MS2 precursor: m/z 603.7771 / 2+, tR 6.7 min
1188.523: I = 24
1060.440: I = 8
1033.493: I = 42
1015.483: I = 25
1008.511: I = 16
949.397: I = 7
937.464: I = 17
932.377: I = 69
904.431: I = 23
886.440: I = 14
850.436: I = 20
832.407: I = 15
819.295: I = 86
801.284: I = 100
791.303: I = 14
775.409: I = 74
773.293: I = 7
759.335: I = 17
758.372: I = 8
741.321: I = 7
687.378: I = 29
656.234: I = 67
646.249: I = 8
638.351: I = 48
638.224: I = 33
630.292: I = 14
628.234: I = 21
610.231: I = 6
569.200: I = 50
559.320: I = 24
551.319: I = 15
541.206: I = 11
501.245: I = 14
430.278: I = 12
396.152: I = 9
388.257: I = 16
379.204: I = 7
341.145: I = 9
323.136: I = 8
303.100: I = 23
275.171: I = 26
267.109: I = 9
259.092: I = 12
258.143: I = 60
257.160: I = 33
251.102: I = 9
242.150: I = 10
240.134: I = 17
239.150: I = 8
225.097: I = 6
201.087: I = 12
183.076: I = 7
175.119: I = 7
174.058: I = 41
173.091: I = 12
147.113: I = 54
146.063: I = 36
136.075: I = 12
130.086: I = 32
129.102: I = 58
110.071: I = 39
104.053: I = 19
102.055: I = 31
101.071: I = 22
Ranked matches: {"(ac)-MEEHSYIQK": "99%"}
Monoisotopic mass: 1205.5387 Da; Explained intensity: 79%; Cleavages seen: 8 of 8; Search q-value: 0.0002; Precursor neutral mass: 1205.540 Da; Order not shown by the fragments: none
Peak annotations: Imm-Q at 101.07; Imm-E at 102.06; Imm-M at 104.05; Imm-H at 110.07; y1-18 at 129.10; y1-17 at 130.09; Imm-Y at 136.08; a1 at 146.06; y1 at 147.11; b1 at 174.06; int HS at 225.10; int IQ at 242.15; int SY at 251.10; y2-18 at 257.16; y2-17 at 258.14; int EE at 259.09; int EH at 267.11; y2 at 275.17; b2 at 303.10; y6-18^2 at 379.20; y3 at 388.26; int EEH at 396.15; int HSYI at 501.25; a4 at 541.21; y4 at 551.32; b4 at 569.20; a5 at 628.23; b5-18 at 638.22; y5 at 638.35; b5 at 656.23; y6 at 775.41; a6 at 791.30; b6-18 at 801.28; b6 at 819.30; y7-18 at 886.44; b7 at 932.38; y8-18 at 1015.48; y8 at 1033.49; b8 at 1060.44

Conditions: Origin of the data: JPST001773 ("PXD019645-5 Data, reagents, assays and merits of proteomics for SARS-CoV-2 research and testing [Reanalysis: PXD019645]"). The protein sample was treated with trypsin for digestion. Instrument for these spectra: Orbitrap Fusion Lumos.